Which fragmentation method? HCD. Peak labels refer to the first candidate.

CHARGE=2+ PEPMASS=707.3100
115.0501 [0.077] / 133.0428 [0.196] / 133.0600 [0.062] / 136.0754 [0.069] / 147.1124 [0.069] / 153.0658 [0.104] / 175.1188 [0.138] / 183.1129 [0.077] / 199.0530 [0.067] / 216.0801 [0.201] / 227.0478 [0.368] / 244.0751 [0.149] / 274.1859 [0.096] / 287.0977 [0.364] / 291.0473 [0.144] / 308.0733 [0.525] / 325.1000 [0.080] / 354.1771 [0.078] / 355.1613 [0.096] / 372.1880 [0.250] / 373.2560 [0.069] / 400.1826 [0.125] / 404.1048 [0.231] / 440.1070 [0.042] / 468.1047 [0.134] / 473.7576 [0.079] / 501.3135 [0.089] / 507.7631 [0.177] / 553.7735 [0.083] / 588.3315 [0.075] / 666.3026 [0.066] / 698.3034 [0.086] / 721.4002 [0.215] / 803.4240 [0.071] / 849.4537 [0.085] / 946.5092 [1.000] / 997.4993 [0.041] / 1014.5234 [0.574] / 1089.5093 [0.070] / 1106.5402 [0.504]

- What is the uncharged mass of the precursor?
  1412.605 Da, which is the difference m/z − 1.00728 multiplied by 2.

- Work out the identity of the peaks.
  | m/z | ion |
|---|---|
| 175.1188 | y1+ +R |
| 274.1859 | y2+ +V |
| 373.2560 | y3+ +V |
| 501.3135 | y4+ +Q |
| 721.4002 | y6+ +GY |
| 849.4537 | y7+ +Q |
| 946.5092 | y8+ +P |
| 473.7576 | y8++ |
| 1106.5402 | y9+ +C[Carbamidomethyl] |
| 553.7735 | y9++ |
| 308.0733 | b2+ +C[Carbamidomethyl]M[Oxidation] |
| 468.1047 | b3+ +C[Carbamidomethyl] |
| 1089.5093 | y9-NH3+ |
| 244.0751 | b2-CH4SO+ |
| 404.1048 | b3-CH4SO+ |
| 133.0428 | a1+ |
| 440.1070 | a3+ |
| 698.3034 | parent-H2O++ |
| 136.0754 | imm Y |

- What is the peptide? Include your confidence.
  C[Carbamidomethyl]M[Oxidation]C[Carbamidomethyl]PQGYQVVR
Estimated probability: 99%

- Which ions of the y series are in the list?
  y1, y2, y3, y4, y6, y7, y8 and y9.